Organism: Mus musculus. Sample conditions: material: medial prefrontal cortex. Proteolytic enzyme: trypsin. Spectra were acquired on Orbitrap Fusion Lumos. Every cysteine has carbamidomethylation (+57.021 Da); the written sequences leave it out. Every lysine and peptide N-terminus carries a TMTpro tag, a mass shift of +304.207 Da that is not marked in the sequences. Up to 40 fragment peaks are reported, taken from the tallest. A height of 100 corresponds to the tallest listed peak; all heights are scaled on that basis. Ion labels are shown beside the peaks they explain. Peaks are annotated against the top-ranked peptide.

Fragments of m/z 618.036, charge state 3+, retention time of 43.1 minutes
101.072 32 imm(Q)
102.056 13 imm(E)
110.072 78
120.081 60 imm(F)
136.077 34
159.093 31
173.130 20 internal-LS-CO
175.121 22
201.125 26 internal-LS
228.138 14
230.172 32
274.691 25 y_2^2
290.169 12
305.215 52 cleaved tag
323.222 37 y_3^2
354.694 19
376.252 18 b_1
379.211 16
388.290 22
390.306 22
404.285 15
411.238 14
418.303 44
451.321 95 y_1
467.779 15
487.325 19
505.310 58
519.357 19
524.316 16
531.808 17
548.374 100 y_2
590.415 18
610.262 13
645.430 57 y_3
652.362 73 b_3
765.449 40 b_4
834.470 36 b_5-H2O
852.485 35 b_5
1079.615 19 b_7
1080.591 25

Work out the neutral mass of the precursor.
Subtract 1.00728 from the m/z and multiply the result by 3: 1851.086 Da.

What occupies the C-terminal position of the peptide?
Residue: lysine (K).

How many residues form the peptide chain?
Residues: 11.

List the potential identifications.
AEFLSLNQPPK
Chance of being right: 0.99